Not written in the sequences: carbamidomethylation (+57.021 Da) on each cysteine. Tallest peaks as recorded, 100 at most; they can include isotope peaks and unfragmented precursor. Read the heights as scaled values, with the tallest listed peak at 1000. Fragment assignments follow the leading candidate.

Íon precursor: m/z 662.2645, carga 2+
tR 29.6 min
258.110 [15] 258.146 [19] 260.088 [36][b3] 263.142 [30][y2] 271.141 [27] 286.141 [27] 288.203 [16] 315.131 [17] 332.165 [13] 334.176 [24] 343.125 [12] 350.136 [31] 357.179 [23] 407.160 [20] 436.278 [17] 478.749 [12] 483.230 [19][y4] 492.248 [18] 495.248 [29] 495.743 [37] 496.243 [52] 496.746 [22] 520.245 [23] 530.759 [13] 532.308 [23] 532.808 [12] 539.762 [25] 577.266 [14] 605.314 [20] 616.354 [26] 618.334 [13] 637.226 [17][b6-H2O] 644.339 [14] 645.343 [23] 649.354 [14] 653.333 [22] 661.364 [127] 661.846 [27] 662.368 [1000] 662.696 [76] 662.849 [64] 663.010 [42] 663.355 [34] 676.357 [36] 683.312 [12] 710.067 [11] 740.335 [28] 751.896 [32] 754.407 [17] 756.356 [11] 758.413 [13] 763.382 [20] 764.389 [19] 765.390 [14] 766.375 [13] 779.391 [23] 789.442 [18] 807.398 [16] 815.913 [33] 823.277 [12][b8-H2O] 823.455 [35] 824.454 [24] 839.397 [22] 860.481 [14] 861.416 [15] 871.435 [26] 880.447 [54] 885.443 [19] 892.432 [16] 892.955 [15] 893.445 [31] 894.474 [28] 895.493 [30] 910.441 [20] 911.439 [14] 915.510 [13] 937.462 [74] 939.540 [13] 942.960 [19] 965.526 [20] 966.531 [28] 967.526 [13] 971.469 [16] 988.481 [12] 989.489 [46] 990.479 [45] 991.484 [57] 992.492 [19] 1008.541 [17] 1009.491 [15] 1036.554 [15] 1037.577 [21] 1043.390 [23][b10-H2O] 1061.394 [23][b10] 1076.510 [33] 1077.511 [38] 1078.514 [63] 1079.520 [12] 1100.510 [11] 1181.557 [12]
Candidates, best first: {"GSDMTYGEYGLM": "40%"}
Neutral mass: 1322.514 Da

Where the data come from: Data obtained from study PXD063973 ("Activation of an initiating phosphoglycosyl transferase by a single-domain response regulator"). Sample origin: Myxococcus xanthus DK 1622. Sample details: strain: DK1622 background; material: cells. Cleavage enzyme: trypsin. The measurements used Orbitrap Exploris 480 as the mass spectrometer and HCD for fragmentation.